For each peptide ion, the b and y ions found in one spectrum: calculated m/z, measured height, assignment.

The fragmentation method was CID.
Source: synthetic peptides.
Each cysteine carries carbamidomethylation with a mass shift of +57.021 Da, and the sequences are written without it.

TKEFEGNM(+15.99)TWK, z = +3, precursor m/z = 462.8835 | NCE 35
147.113(211) y1+ | 167.100(13) y2++ | 180.100(3) b3++ | 217.624(21) y3++ | 230.150(366) b2+ |
253.634(35) b4++ | 291.141(258) y4++ | 318.155(800) b5++ | 333.192(413) y2+ | 346.666(238) b6++ |
348.163(440) y5++ | 359.193(251) b3+ | 376.673(881) y6++ | 403.688(186) b7++ | 434.240(999) y3+ |
441.195(484) y7++ | 477.205(375) b8++ | 506.261(433) b4+ | 514.729(404) y8++ | 527.729(194) b9++ |
579.250(594) y9++ | 581.275(638) y4+ | 620.769(387) b10++ | 635.304(814) b5+ | 643.298(274) y10++ |
692.325(180) b6+ | 695.318(340) y5+ | 752.340(917) y6+ | 806.368(113) b7+ | 881.382(35) y7+ |
953.403(12) b8+ | 1054.451(21) b9+

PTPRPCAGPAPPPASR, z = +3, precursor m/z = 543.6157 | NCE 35
167.098(1) y3++ | 175.119(5) y1+ | 199.108(57) b2+ | 262.151(3) y2+ | 264.150(20) y5++ |
275.161(3) b5++ | 296.160(2) b3+ | 312.677(177) y6++ | 333.188(6) y3+ | 348.195(3) y7++ |
355.176(6) b6++ | 390.695(9) b7++ | 396.722(54) y8++ | 419.205(39) b8++ | 425.233(12) y9++ |
430.241(40) y4+ | 452.262(19) b4+ | 503.250(228) b10++ | 527.294(91) y5+ | 540.766(1) y11++ |
549.314(3) b5+ | 551.777(20) b11++ | 589.293(21) y12++ | 600.303(14) b12++ | 624.346(327) y6+ |
648.830(7) b13++ | 667.343(4) y13++ | 684.348(8) b14++ | 695.383(26) y7+ | 709.345(10) b6+ |
715.870(999) y14++ | 727.864(9) b15++ | 766.394(45) y15++ | 780.382(16) b7+ | 792.436(20) y8+ |
837.404(55) b8+ | 849.458(8) y9+ | 920.495(2) y10+ | 934.456(1) b9+ | 1005.493(58) b10+ |
1080.526(1) y11+ | 1102.546(1) b11+ | 1177.578(1) y12+

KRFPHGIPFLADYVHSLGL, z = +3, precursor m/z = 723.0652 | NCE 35
285.203(18) b2+ | 302.207(28) y3+ | 313.187(8) y6++ | 333.695(50) b5++ | 362.206(46) b6++ |
389.239(47) y4+ | 418.748(891) b7++ | 432.272(18) b3+ | 452.232(6) y8++ | 467.275(38) b8++ |
526.298(198) y5+ | 529.325(24) b4+ | 540.809(267) b9++ | 544.293(71) y10++ | 597.351(357) b10++ |
617.827(66) y11++ | 625.367(96) y6+ | 632.869(235) b11++ | 666.353(999) y12++ | 666.383(999) b5+ |
690.383(307) b12++ | 751.406(12) y14++ | 771.914(127) b13++ | 788.430(122) y7+ | 821.449(368) b14++ |
836.489(938) b7+ | 868.462(47) y16++ | 889.978(394) b15++ | 903.457(244) y8+ | 933.494(215) b16++ |
933.542(215) b8+ | 941.996(61) y17++ | 974.494(329) y9+ | 990.036(199) b17++ | 1018.547(360) b18++ |
1020.047(148) y18++ | 1080.610(14) b9+ | 1087.578(157) y10+ | 1193.694(5) b10+ | 1234.647(48) y11+ |
1264.731(1) b11+ | 1331.699(326) y12+ | 1379.758(4) b12+ | 1444.783(4) y13+ | 1501.805(8) y14+ |
1542.822(1) b13+ | 1641.890(2) b14+

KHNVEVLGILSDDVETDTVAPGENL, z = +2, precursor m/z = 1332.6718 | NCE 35
375.187(1) y3+ | 380.204(3) b3+ | 432.209(8) y4+ | 479.272(15) b4+ | 529.262(999) y5+ |
600.299(554) y6+ | 608.315(30) b5+ | 653.362(6) b12++ | 699.367(18) y7+ | 707.383(85) b6+ |
760.409(12) b14++ | 800.415(32) y8+ | 820.468(149) b7+ | 875.455(19) b16++ | 877.489(57) b8+ |
915.442(8) y9+ | 932.968(8) b17++ | 983.492(22) b18++ | 990.573(383) b9+ | 1016.490(45) y10+ |
1068.545(180) b20++ | 1103.657(311) b10+ | 1145.532(50) y11+ | 1145.582(50) b22++ | 1190.689(86) b11+ |
1210.103(217) b23++ | 1244.600(36) y12+ | 1267.125(181) b24++ | 1268.624(23) y24++ | 1305.716(171) b12+